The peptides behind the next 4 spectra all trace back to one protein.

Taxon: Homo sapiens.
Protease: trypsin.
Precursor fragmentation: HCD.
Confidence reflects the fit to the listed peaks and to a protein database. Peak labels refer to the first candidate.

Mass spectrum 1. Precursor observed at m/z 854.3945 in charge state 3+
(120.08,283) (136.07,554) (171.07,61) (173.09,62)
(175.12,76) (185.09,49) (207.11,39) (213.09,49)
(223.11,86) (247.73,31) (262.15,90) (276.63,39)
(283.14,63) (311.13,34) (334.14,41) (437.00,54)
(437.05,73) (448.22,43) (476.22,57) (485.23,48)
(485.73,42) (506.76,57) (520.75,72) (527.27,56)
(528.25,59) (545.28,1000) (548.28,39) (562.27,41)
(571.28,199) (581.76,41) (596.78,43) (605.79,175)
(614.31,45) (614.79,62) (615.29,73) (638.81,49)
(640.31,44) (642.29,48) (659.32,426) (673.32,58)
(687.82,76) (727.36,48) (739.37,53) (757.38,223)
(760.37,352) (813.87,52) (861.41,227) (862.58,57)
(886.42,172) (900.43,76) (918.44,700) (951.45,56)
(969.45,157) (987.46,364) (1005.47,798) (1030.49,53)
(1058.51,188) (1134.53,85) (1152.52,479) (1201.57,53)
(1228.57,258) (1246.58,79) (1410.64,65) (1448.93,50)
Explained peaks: y1 = 175.12, y2 = 262.15, y3 = 448.22, y4 = 545.28, y5 = 659.32, y6 = 760.37, y7 = 861.41, y8 = 918.44, y9 = 1005.47, y10 = 1152.52, b5 = 571.28, b7 = 757.38, b8 = 886.42, b9 = 987.46, b10 = 1058.51, b12 = 1246.58, y4-H2O = 527.27, y4-NH3 = 528.25, y5-NH3 = 642.29, y8-H2O = 900.43, y10-H2O = 1134.53, b7-H2O = 739.37, b9-H2O = 969.45, b9-H2O^2 = 485.23, b9-NH3^2 = 485.73, b10-H2O^2 = 520.75, b12-H2O = 1228.57, b12-H2O^2 = 614.79, b12-NH3^2 = 615.29, b15-NH3^2 = 813.87, int TA = 173.09, imm. F = 120.08, imm. Y = 136.07
Matches:
#1 EGDLRSVETATSYFSGTTNPWSR (near certain, 99%)

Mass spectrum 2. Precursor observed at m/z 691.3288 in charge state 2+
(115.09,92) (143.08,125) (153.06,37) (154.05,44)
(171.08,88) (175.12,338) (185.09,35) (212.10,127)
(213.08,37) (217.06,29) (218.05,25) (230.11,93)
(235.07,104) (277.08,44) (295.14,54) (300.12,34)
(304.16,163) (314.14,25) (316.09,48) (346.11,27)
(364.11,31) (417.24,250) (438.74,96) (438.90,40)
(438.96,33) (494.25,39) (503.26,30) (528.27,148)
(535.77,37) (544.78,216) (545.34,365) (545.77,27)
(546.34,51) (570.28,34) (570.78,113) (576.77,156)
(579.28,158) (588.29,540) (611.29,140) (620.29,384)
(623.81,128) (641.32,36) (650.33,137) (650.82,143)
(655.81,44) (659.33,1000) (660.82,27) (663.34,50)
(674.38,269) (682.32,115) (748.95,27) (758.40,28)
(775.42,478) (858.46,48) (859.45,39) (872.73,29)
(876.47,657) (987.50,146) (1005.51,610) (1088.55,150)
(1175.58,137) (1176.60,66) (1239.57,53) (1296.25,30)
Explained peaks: y1 = 175.12, y2 = 304.16, y3 = 417.24, y4 = 545.34, y5 = 674.38, y6 = 775.42, y7 = 876.47, y7^2 = 438.74, y8 = 1005.51, y8^2 = 503.26, y9^2 = 576.77, y10 = 1239.57, y10^2 = 620.29, y11^2 = 655.81, b2 = 143.08, b3 = 230.11, y6-NH3 = 758.40, y7-H2O = 858.46, y7-NH3 = 859.45, y8-H2O = 987.50, y8-H2O^2 = 494.25, y9-CH4SO = 1088.55, y9-CH4SO^2 = 544.78, y10-CH4SO = 1175.58, y10-CH4SO^2 = 588.29, y10-H2O^2 = 611.29, y11-CH4SO^2 = 623.81, b3-H2O = 212.10, a2 = 115.09, precursor-CH4SO^2 = 659.33, precursor-H2O^2 = 682.32, int SM(ox)-H2O = 217.06, int SM(ox) = 235.07, int M(ox)E = 277.08, int SM(ox)E-H2O = 346.11, int SM(ox)E = 364.11
Matches:
#1 AASM(ox)ETTEKLER (near certain, 99%)

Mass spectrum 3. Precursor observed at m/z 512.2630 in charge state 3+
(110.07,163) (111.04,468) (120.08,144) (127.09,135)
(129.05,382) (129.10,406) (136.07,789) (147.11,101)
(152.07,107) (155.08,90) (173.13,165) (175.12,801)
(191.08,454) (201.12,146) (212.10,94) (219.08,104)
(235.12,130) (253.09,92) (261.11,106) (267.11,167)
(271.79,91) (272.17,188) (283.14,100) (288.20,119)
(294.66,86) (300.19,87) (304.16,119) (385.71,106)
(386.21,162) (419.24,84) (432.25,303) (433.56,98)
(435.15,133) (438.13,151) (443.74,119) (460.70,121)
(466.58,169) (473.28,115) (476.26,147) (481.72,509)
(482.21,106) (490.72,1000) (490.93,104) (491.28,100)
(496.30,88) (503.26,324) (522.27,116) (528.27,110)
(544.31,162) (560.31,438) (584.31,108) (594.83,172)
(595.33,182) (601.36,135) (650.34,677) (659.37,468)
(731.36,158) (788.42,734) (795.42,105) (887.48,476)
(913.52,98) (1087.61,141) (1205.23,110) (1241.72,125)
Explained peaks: y1 = 175.12, y2 = 304.16, y3 = 432.25, y4 = 560.31, y5 = 659.37, y6 = 788.42, y7 = 887.48, y9 = 1087.61, y9^2 = 544.31, y10^2 = 594.83, b2 = 219.08, y6-H2O^2 = 385.71, y6-NH3^2 = 386.21, y11-NH3^2 = 650.34, b2-CH4SO = 155.08, a2 = 191.08, precursor-CH4SO^3 = 490.93, int SLV = 300.19, y10^2+i = 595.33
Matches:
#1 M(ox)AQTSLVEVQKER (near certain, 99%)

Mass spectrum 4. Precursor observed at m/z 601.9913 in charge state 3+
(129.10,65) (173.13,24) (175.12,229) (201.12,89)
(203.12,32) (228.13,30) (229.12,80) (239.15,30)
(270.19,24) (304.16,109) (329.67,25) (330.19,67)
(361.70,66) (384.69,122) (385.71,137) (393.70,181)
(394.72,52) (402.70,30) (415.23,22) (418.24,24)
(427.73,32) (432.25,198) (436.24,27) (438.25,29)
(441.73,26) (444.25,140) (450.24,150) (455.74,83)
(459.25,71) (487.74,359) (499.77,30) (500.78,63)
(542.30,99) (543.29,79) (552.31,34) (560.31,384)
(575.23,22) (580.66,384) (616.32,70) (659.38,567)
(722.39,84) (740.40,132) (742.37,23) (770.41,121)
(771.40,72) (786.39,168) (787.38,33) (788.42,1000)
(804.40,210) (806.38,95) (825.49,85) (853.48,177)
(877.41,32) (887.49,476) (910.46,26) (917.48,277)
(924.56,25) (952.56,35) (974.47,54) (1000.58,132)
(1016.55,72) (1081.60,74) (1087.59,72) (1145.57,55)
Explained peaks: y1 = 175.12, y2 = 304.16, y3 = 432.25, y4 = 560.31, y5 = 659.38, y5^2 = 330.19, y6 = 788.42, y6^2 = 394.72, y7 = 887.49, y7^2 = 444.25, y8 = 1000.58, y8^2 = 500.78, y9 = 1087.59, b2 = 270.19, b5 = 616.32, b7 = 804.40, b7^2 = 402.70, b8 = 917.48, b8^2 = 459.25, b9 = 1016.55, b10 = 1145.57, y3-NH3 = 415.23, y4-H2O = 542.30, y4-NH3 = 543.29, y6-H2O = 770.41, y6-NH3 = 771.40, y6-H2O^2 = 385.71, b7-CH4SO = 740.40, b7-H2O = 786.39, b7-H2O^2 = 393.70, b8-CH4SO = 853.48, b8-H2O^2 = 450.24, b9-CH4SO = 952.56, b9-H2O^2 = 499.77, b10-CH4SO = 1081.60, precursor-CH4SO^3 = 580.66, int SL-CO = 173.13, int SL = 201.12, int VQ = 228.13, int VE = 229.12
Matches:
#1 LRM(ox)AQTSLVEVQKER (near certain, 99%)

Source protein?
Testis-expressed protein 13A (TEX13A, Q9BXU3).

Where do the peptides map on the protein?
LRMAQTSLVEVQKER (129-143), MAQTSLVEVQKER (131-143), AASMETTEKLER (232-243), EGDLRSVETATSYFSGTTNPWSR (264-286).

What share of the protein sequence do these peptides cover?
They cover 12% of the protein, 50 of its 409 residues.